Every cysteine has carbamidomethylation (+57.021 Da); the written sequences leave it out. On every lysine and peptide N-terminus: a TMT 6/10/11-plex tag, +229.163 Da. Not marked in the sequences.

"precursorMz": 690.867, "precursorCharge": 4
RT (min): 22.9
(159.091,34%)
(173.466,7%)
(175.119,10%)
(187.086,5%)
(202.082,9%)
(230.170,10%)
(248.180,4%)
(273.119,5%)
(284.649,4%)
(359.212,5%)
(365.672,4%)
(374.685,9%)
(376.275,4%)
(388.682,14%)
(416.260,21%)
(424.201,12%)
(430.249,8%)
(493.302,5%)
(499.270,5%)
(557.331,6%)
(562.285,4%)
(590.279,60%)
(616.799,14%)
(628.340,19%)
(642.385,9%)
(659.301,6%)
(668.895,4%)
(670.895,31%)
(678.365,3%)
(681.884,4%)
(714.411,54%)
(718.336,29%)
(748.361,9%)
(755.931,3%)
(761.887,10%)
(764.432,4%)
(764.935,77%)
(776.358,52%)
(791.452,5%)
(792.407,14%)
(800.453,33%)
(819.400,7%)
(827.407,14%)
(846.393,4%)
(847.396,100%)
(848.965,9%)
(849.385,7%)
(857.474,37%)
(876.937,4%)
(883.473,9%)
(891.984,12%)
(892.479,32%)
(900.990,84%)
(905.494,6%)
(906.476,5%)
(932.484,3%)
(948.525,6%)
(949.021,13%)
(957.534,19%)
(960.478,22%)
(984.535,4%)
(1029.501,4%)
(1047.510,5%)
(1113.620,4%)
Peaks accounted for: b5 = 847.396, y15++ = 900.990, y12++ = 764.935, b3 = 590.279, y11++ = 714.411, b4 = 776.358, y14++ = 857.474, immonium W = 159.091, y13++ = 800.453, y15-NH3++ = 892.479, y10++ = 670.895, b6 = 960.478, y3 = 416.260, y16++ = 957.534, y5 = 628.340, y16-NH3++ = 949.021, y15-H2O++ = 891.984, whole tag = 230.170, y1 = 175.119, y9++ = 642.385, a4 = 748.361, y14-NH3++ = 848.965, int SN = 202.082, b2 = 430.249, a5 = 819.400, y7++ = 557.331, y16-H2O++ = 948.525, y13-H2O++ = 791.452, int SNA = 273.119, b7 = 1047.510, b1 = 359.212, y6++ = 493.302, y17-NH3++ = 984.535, b7-H2O = 1029.501, a3 = 562.285, y12-H2O++ = 755.931, a6 = 932.484
Peptide: EACWAISNATSGGLQKPDQIR, probability 0.99
Calculated monoisotopic mass: 2759.4430 Da
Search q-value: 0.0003
Neutral mass: 2759.439 Da

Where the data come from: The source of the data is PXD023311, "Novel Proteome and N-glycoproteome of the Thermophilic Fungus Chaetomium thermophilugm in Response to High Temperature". Sample origin: Thermochaetoides thermophila. The sample: strain: CGMCC 3.17990; material: mycelium; medium: CCM medium; time: 3 days growth; temperature: 30, 50 and 55 °C mixed in one TMT set; fraction: 12. The protease here was trypsin. The spectra come from Q Exactive Plus, and fragmentation was by HCD.